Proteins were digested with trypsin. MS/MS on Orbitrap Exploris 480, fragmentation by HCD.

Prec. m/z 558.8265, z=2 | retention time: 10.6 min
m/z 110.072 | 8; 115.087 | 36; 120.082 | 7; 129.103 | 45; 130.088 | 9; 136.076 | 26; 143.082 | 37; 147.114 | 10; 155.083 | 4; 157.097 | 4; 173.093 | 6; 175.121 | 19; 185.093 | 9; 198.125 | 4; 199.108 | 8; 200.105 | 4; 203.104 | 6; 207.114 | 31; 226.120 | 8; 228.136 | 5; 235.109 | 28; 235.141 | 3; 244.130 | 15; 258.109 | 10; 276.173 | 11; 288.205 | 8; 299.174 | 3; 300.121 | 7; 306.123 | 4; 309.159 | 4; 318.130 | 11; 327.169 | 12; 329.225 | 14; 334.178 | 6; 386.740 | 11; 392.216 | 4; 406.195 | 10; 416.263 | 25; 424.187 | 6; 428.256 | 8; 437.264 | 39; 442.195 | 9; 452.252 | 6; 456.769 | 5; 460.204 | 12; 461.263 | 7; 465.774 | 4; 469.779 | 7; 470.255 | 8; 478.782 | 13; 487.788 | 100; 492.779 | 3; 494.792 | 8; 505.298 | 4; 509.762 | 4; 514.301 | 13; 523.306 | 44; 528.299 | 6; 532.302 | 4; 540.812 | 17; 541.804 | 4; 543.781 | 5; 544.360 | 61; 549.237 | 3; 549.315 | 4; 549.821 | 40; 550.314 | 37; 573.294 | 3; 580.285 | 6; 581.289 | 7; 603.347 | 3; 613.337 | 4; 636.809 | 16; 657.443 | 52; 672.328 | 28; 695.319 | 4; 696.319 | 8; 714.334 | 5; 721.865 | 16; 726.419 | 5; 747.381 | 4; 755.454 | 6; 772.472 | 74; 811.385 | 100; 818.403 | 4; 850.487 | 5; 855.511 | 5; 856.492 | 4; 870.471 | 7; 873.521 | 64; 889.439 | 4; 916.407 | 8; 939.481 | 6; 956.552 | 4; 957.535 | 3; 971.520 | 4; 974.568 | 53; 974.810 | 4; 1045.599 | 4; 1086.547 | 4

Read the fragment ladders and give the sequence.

From precursor m/z 558.8265 and charge 2+, the neutral mass comes to 1115.638 Da.

y series | from C-terminus | start H2O + H+ (19.018):
y1 175.121: +156.103 = R
y2 288.205: +113.084 = L/I
y3 416.263: +128.058 = Q
y4 544.360: +128.097 = K
y5 657.443: +113.083 = L/I
y6 772.472: +115.029 = D
y7 873.521: +101.049 = T
y8 974.568: +101.047 = T
y9 1045.599: +71.031 = A
Interval from the last y ion to the full peptide (MH+): 71.05 = A

b ladder (N-terminus first), start = proton (1.007):
b2 143.082: +142.075 = tentatively A + A
b3 244.130: +101.048 = T
b5 460.204: +216.074 = perhaps C + L/I, or D + T, or E + S (order unknown)
b6 573.294: +113.090 = L/I

The peptide in the match is AATTDIKQLR, at 1115.630 Da by calculation. Telling L from I takes more than these masses.

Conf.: 0.99
Assigned peaks:
mz,ion
175.121,y1
288.205,y2
416.263,y3
544.360,y4
657.443,y5
329.225,y5(2+)
772.472,y6
386.740,y6(2+)
873.521,y7
437.264,y7(2+)
974.568,y8
487.788,y8(2+)
1045.599,y9
523.306,y9(2+)
143.082,b2
244.130,b3
460.204,b5
573.294,b6
855.511,y7-H2O
856.492,y7-NH3
428.256,y7-H2O(2+)
956.552,y8-H2O
957.535,y8-NH3
478.782,y8-H2O(2+)
514.301,y9-H2O(2+)
226.120,b3-H2O
327.169,b4-H2O
442.195,b5-H2O
115.087,a2
549.821,parent-H2O(2+)
550.314,parent-NH3(2+)
155.083,internal AT-H2O
173.093,internal AT
185.093,internal TT-H2O
203.104,internal TT
300.121,internal TTD-H2O
318.130,internal TTD
Another precursor seems to contribute: EDRVILSGTK, 2+, precursor 559.32. Ions: y1 147.114, y4 392.216, y5 505.298, b5 613.337, b6 726.419, b8 870.471, b9 971.520